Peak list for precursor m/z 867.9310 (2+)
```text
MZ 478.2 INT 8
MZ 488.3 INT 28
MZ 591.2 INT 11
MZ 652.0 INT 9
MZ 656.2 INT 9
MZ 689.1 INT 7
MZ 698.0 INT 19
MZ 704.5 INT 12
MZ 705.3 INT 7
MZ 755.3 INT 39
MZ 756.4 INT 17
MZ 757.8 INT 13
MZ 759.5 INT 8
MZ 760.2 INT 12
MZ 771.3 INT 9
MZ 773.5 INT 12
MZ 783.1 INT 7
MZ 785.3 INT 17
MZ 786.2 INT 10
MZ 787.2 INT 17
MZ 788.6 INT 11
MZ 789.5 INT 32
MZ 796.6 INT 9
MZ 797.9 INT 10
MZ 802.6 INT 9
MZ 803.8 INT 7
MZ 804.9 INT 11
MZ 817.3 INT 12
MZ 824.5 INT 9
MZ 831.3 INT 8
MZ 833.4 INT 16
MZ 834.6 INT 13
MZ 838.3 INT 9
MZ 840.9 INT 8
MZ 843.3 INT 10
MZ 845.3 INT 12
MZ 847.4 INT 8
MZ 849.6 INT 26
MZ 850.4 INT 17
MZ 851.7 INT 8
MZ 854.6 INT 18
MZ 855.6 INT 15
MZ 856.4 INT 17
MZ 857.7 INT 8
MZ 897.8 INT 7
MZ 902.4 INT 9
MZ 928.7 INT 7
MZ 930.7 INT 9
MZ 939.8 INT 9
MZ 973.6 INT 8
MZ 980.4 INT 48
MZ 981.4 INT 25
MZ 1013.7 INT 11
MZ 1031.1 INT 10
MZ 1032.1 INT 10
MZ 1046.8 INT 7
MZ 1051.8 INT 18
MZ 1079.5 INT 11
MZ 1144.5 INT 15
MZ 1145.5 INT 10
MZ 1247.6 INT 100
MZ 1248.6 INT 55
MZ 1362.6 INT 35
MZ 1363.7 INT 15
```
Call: SGDIDPAVFEILESSR, 0.99
Formula: C75H119N19O28
Precursor mass error: +0.1 ppm
Matched intensity: 48%
Bonds covered: 9 of 15
Protein: Probable acetate kinase (KP509_22G081800, A0A8T2S9S0)
Precursor neutral mass: 1733.847 Da
Labelled peaks: y_4 (478.2), b_5 (488.3), y_5 (591.2), b_7 (656.2), y_6 (704.5), b_8 (755.3), b_8 isotope (756.4), y_15 2+ (824.5), y_7 (833.4), b_9 (902.4), y_8 (980.4), y_8 isotope (981.4), y_9 (1079.5), b_11 (1144.5), b_11 isotope (1145.5), y_11 (1247.6), y_11 isotope (1248.6), y_12 (1362.6), y_12 isotope (1363.7)

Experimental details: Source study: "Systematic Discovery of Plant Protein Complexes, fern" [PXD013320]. Sample: Ceratopteris richardii. Experimental condition: run type: fraction series; material: frond extract; extract: native extract, size exclusion chromatography. Digestion protease: trypsin. The mass spectrometer was Orbitrap Fusion. Fragment masses are of low resolution, good to about 0.5 m/z.